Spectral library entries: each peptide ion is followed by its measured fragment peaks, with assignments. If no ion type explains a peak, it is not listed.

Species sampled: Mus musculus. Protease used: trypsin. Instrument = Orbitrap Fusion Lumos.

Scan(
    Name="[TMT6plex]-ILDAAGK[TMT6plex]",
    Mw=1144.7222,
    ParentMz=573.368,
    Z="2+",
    peaks=[(230.170, 1000, "cleaved tag"), (315.259, 302, "a1"), (343.254, 373, "b1"), (376.275, 191, "y1"), (433.297, 156, "y2"), (456.338, 70, "b2"), (504.334, 78, "y3"), (564.362, 23, "p-H2O++"), (571.365, 293, "b3"), (575.371, 240, "y4"), (614.407, 18, "a4"), (642.402, 74, "b4"), (685.445, 22, "a5"), (690.399, 125, "y5"), (713.440, 79, "b5"), (770.463, 45, "b6"), (803.486, 397, "y6")]
)
Probability: 99%

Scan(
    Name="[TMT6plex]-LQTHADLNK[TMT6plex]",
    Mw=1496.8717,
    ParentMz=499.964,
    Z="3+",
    peaks=[(110.071, 850, "Imm-H"), (230.170, 1000, "cleaved tag"), (315.259, 107, "a1"), (324.129, 62, "HAD internal"), (343.254, 254, "b1"), (346.208, 99, "b4-H2O++"), (376.275, 394, "y1"), (390.731, 105, "b5++"), (443.318, 78, "a2"), (471.313, 695, "b2"), (473.292, 82, "y2-NH3"), (490.318, 593, "y2"), (544.365, 249, "a3"), (554.350, 342, "b3-H2O"), (572.360, 881, "b3"), (603.403, 472, "y3"), (681.424, 907, "a4"), (709.419, 461, "b4"), (718.429, 482, "y4"), (789.466, 415, "y5"), (895.483, 763, "b6")]
)
Probability: 99%

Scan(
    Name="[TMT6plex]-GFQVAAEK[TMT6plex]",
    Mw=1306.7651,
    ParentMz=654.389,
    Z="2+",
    peaks=[(230.170, 1000, "cleaved tag"), (287.192, 265, "b1"), (376.276, 396, "y1"), (406.266, 190, "a2"), (434.260, 283, "b2"), (534.325, 199, "a3"), (562.320, 659, "b3"), (576.357, 288, "y3"), (633.393, 119, "a4"), (645.877, 58, "p-NH3++"), (647.395, 397, "y4"), (661.389, 409, "b4"), (704.432, 70, "a5"), (732.427, 276, "b5"), (746.463, 130, "y5"), (803.463, 210, "b6"), (857.497, 69, "y6-NH3"), (874.522, 145, "y6"), (932.508, 194, "b7"), (1021.593, 98, "y7")]
)
Probability: 99%

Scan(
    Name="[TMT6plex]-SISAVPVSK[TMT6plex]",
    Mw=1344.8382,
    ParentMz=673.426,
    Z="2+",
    peaks=[(230.169, 479, "cleaved tag"), (289.207, 62, "a1"), (317.201, 205, "b1"), (376.275, 135, "y1"), (402.290, 58, "a2"), (430.285, 114, "b2"), (463.307, 221, "y2"), (499.306, 36, "b3-H2O"), (517.317, 236, "b3"), (560.359, 125, "a4"), (562.375, 46, "y3"), (570.344, 115, "b4-H2O"), (588.354, 579, "b4"), (641.418, 28, "y4-H2O"), (659.428, 1000, "y4"), (687.423, 484, "b5"), (740.481, 29, "y5-H2O"), (758.497, 82, "y5"), (829.535, 55, "y6"), (883.548, 33, "b7"), (916.566, 140, "y7"), (1029.648, 43, "y8")]
)
Probability: 99%